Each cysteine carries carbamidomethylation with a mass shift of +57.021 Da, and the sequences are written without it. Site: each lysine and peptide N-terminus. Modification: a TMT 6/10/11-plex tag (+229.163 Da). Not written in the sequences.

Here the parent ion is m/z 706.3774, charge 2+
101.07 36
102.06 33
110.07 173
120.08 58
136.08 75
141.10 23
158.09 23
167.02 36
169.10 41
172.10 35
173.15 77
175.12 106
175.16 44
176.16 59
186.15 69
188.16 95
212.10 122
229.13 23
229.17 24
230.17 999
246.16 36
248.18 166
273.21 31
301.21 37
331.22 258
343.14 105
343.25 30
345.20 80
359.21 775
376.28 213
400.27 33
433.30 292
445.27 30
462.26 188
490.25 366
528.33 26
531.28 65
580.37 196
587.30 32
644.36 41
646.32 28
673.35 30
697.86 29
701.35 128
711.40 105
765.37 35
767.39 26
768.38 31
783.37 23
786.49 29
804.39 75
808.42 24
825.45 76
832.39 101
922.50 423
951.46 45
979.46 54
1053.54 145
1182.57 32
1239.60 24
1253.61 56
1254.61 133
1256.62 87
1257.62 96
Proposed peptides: {"EMPNMFGK": 0.99}
Modifications: only the fixed ones
Calculated monoisotopic mass: 1410.7405 Da
Precursor mass error: -0.2 ppm
Bonds covered: 7 of 7
Neutral mass: 1410.740 Da
Residues the ladder does not order: none
Peak assignments:
376.28 → y1
433.30 → y2
580.37 → y3
711.40 → y4
825.45 → y5
922.50 → y6
1053.54 → y7
359.21 → b1
490.25 → b2
587.30 → b3
701.35 → b4
832.39 → b5
979.46 → b6
808.42 → y5-NH3
331.22 → a1
462.26 → a2
673.35 → a4
804.39 → a5
951.46 → a6
697.86 → prec-NH3^2
212.10 → internal PN
343.14 → internal MPN
102.06 → immonium E
120.08 → immonium F
230.17 → intact tag

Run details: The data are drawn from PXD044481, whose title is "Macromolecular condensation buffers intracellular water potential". Derived from Mus musculus. Proteins were digested with trypsin. Note that the data were acquired on Q Exactive with HCD fragmentation.